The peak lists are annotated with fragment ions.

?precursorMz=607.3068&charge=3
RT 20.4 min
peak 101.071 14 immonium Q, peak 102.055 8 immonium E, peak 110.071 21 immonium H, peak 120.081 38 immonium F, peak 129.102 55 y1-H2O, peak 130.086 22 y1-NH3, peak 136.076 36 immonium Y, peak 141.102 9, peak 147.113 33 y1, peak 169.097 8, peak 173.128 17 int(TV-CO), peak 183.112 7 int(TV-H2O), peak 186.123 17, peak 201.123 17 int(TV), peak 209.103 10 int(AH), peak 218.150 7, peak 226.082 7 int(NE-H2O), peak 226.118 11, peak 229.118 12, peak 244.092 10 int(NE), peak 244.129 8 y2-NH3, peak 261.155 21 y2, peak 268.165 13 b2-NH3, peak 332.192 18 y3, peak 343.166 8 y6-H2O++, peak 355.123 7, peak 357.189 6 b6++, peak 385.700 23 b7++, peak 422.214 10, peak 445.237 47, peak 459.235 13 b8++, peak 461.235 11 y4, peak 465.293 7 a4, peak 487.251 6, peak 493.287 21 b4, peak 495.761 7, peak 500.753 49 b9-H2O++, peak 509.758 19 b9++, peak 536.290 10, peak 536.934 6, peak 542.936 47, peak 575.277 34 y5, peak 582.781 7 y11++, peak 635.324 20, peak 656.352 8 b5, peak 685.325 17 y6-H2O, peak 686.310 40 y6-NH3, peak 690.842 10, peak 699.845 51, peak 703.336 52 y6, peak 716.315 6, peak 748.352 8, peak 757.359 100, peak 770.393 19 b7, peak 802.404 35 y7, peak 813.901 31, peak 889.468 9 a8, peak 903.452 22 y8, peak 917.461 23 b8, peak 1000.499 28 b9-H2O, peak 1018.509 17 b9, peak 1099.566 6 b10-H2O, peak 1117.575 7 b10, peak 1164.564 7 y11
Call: VK[+57.0215]AHYGGFTVQNEANK
Estimated probability: 0.45
Other contenders: [+57.0215]-VKAHYGGFTVQNEANK 0.15; VKAH[+57.0215]YGGFTVQNEANK 0.10
The doubt is over which residue is modified.
Measured neutral mass: 1818.899 Da

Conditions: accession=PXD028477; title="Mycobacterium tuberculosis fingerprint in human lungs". Organisms in this study: Homo sapiens and Mycobacterium tuberculosis H37Rv. Sample details: material: exhaled breath condensate; extract: total protein, trypsin digest. Proteolysis: trypsin. What were the spectra measured on? Q Exactive HF-X.